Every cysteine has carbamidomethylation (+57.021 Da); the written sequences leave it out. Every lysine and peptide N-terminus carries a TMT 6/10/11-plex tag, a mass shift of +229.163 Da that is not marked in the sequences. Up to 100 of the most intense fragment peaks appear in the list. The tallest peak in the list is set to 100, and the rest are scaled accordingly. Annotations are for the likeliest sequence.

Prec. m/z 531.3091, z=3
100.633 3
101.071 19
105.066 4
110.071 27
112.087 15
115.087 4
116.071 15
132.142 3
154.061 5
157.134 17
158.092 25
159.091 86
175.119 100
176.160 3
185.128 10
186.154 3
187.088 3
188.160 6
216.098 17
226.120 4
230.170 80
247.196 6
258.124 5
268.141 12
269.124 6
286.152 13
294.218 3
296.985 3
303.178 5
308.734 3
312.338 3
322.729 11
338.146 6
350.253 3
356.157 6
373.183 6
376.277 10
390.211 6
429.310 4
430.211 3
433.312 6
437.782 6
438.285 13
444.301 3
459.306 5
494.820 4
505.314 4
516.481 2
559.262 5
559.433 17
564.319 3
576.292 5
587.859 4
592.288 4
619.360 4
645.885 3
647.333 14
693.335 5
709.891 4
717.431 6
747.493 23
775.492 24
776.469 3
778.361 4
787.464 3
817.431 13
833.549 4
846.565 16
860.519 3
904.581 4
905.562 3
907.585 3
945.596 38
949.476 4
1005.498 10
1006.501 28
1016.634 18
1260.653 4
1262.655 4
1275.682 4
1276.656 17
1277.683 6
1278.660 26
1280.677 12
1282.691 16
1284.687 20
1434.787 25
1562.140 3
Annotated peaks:
  175.119 y1
  303.178 y2
  390.211 y3
  576.292 y4
  647.333 y5
  817.431 y7
  1005.498 y9
  294.218 b1++
  322.729 b2++
  775.492 b3
  437.782 b4++
  945.596 b5
  1016.634 b6
  158.092 y1-NH3
  286.152 y2-NH3
  373.183 y3-NH3
  559.262 y4-NH3
  559.433 a1
  747.493 a3
  216.098 internal SQ
  258.124 internal AW
  101.071 immonium Q
  112.087 immonium R-NH3
  159.091 immonium W
  230.170 intact tag
Peptide call: KGMVAAWSQR
Chance of being right: 0.99
Formula: C65[13C]8H120N18[15N]2O17S
Calculated monoisotopic mass: 1590.9070 Da
Share of listed intensity explained: 55%
Bond coverage: 9 of 9
Species: Homo sapiens

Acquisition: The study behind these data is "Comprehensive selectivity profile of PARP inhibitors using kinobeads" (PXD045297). The sample is from Homo sapiens. The sample: material: lysate mix of HEK293, K-562, HepG2 cells and placenta; method: kinobeads pull-down, TMT labelled. Peptides were produced with trypsin as the protease.